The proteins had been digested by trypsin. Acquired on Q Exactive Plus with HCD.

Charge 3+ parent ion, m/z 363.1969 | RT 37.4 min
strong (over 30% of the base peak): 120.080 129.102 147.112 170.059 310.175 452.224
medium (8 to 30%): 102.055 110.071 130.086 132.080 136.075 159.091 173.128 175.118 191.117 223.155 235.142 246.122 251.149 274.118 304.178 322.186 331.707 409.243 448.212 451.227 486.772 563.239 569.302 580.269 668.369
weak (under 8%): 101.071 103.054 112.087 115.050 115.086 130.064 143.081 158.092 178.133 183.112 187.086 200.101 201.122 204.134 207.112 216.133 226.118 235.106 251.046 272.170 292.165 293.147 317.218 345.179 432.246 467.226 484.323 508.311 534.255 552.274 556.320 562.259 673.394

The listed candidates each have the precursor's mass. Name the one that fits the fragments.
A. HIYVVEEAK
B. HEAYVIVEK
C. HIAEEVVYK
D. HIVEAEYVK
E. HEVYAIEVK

C, peptide HIAEEVVYK. Matched b and y ion counts: 2 for A, 1 for B, 9 for C, 3 for D and 1 for E.

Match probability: 99%
Peak annotations: 102.055 is Imm-E; 110.071 is Imm-H; 129.102 is y1-H2O; 130.086 is y1-NH3; 136.075 is Imm-Y; 147.112 is y1; 223.155 is a2; 226.118 is b4²⁺; 251.149 is b2; 292.165 is y2-H2O; 293.147 is y2-NH3; 304.178 is b3-H2O; 310.175 is y2; 322.186 is b3; 409.243 is y3; 451.227 is b4; 508.311 is y4; 552.274 is a5; 562.259 is b5-H2O; 580.269 is b5